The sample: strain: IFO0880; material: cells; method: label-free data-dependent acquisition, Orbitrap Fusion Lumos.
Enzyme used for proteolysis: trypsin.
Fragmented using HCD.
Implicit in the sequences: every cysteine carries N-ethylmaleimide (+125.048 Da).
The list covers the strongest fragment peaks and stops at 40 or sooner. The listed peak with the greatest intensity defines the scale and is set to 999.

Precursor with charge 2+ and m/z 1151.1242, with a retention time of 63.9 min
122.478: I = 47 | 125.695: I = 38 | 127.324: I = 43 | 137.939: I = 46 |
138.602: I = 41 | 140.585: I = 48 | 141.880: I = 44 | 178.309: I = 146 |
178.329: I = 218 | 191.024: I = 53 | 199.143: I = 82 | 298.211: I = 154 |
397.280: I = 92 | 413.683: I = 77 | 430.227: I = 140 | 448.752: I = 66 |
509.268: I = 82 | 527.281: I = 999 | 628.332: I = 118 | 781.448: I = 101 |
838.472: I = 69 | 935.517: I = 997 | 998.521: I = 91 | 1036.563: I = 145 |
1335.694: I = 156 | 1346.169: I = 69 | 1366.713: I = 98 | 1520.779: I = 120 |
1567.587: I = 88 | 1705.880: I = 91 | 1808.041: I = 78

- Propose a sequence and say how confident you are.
  VVVVAQGQGQGELTPPLTPPGEK
Estimated probability: 0.99

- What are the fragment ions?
  y5 (527.281) | y9 (935.517) | y13 (1335.694) | b3 (298.211) | y10 (1036.563) | y4 (430.227) | y15 (1520.779) | y6 (628.332) | b8 (781.448) | b14 (1366.713) | b4 (397.280) | y17 (1705.880) | b2 (199.143) | y5-H2O (509.268) | b9 (838.472)